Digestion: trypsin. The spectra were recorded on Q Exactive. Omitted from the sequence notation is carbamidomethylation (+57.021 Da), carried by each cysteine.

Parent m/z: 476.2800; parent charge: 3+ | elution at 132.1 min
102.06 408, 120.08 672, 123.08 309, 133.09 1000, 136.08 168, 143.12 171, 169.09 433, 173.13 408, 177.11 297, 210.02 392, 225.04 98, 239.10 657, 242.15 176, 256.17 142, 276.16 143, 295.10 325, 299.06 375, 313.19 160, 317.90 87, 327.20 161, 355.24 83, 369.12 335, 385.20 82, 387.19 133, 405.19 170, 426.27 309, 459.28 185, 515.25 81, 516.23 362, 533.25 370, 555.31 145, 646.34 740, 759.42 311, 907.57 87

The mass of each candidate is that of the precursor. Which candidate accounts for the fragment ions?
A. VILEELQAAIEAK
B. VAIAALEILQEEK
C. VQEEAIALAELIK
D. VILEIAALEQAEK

B - VAIAALEILQEEK. Matched b and y ions per candidate: 0 for A, 7 for B, 0 for C and 1 for D.

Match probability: 0.90
Ion assignments: 276.16 (y2 +EK) | 405.19 (y3 +E) | 533.25 (y4 +Q) | 646.34 (y5 +L) | 759.42 (y6 +I) | 355.24 (b4) | 426.27 (b5 +A) | 387.19 (y3-H2O) | 515.25 (y4-H2O) | 516.23 (y4-NH3) | 143.12 (a2) | 256.17 (internal AIA) | 327.20 (internal AIAA) | 385.20 (internal AALE) | 102.06 (imm E)